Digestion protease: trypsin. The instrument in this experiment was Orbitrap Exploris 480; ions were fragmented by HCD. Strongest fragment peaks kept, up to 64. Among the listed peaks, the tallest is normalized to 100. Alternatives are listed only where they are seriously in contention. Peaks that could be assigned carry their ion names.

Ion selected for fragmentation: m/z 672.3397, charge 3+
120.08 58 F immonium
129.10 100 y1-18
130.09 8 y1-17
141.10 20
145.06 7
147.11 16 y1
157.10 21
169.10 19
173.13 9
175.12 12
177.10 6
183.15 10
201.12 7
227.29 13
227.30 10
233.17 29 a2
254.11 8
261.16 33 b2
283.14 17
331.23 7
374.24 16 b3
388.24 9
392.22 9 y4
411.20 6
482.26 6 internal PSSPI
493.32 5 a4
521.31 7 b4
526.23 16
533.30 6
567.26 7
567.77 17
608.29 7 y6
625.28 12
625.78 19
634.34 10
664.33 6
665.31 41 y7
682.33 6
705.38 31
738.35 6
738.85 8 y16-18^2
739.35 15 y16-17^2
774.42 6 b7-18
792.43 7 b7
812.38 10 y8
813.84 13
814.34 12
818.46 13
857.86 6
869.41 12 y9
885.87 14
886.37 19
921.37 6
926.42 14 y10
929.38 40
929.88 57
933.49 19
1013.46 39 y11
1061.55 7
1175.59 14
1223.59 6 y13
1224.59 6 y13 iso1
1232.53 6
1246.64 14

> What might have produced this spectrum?
LFLFPSSPISGGFGSEGSTK
How sure: 99%